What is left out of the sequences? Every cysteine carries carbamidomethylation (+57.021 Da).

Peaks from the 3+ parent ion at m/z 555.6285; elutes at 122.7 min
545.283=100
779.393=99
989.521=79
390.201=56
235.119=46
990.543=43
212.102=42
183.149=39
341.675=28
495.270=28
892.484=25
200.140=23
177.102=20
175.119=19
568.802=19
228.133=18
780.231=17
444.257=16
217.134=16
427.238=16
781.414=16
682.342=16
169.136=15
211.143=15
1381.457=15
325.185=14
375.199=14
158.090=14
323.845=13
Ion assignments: y1 at 175.119; y4 at 545.283; y5 at 682.342; y5^2 at 341.675; y6 at 779.393; y6^2 at 390.201; y7 at 892.484; y8^2 at 495.270; y9^2 at 568.802; y1-NH3 at 158.090; a2 at 177.102; int(PL-CO) at 183.149; int(NL-CO) at 200.140; int(PL) at 211.143; int(PN) at 212.102; int(NL) at 228.133; int(PH) at 235.119; int(PNL) at 325.185
Possible peptides:
1. FGPNLFPLPHPSWR | very high, 99%
Formula: C82H113N21O17
Intensity explained: 71%
Backbone bonds with an ion: 7 of 13
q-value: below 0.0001
Protein match: Uracil-DNA glycosylase superfamily (Rmet_4558, Q1LEK6)
Location: 161-174
Neutral mass: 1663.864 Da

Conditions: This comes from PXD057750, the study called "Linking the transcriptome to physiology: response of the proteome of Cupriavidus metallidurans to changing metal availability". Taxonomy: Cupriavidus metallidurans CH34. The peptides come from proteins digested with trypsin. Setup: Orbitrap Exploris 480, HCD.